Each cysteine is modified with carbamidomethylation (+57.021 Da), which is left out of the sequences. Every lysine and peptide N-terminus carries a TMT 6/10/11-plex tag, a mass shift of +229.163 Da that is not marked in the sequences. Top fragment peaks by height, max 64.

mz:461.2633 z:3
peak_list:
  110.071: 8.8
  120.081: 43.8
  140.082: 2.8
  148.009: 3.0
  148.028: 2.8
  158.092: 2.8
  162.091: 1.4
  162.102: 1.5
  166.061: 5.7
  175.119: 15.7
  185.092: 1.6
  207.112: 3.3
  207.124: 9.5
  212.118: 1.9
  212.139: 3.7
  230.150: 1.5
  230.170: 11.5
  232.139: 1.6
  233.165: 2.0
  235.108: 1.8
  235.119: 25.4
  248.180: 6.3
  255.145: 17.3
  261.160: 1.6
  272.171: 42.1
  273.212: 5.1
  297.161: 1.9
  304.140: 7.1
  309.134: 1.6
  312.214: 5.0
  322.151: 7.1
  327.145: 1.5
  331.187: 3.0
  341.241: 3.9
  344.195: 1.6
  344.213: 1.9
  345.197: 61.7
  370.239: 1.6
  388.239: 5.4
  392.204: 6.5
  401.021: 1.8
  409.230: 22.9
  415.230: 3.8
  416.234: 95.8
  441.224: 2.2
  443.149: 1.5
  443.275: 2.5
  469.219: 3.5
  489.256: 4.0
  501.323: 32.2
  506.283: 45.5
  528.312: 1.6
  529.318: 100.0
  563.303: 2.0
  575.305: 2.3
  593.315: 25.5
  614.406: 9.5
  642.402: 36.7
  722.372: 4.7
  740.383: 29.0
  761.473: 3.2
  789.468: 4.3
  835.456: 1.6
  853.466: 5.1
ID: N[+0.9840]AIIFSPHPR [0.99]
Formula: C61[13C]4H101N16[15N]O16
Mass error: -2.6 ppm
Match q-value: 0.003
Measured neutral mass: 1380.768 Da
Order not shown by the fragments: none
Assignments:
| m/z | ion |
|---|---|
| 529.32 | b3 |
| 416.23 | b2 |
| 345.20 | b1 |
| 506.28 | y4 |
| 120.08 | F immonium |
| 272.17 | y2 |
| 642.40 | b4 |
| 501.32 | a3 |
| 740.38 | y6 |
| 593.32 | y5 |
| 235.12 | int(PH) |
| 409.23 | y3 |
| 255.15 | y2-NH3 |
| 175.12 | y1 |
| 230.17 | whole tag |
| 614.41 | a4 |
| 207.12 | int(PH-CO) |
| 110.07 | H immonium |
| 322.15 | int(SPH) |
| 304.14 | int(SPH-H2O) |
| 392.20 | y3-NH3 |
| 388.24 | a2 |
| 853.47 | y7 |
| 722.37 | y6-H2O |
| 789.47 | b5 |
| 489.26 | y4-NH3 |
| 469.22 | int(FSPH) |
| 207.11 | int(FS-CO) |
| 761.47 | a5 |
| 158.09 | y1-NH3 |
| 575.31 | y5-H2O |
| 233.17 | int(IF-CO) |
| 297.16 | y5++ |
| 235.11 | int(FS) |
| 261.16 | int(IF) |
| 185.09 | int(SP) |
| 835.46 | y7-H2O |

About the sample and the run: Digestion enzyme: trypsin. Spectra were acquired on Orbitrap Fusion Lumos.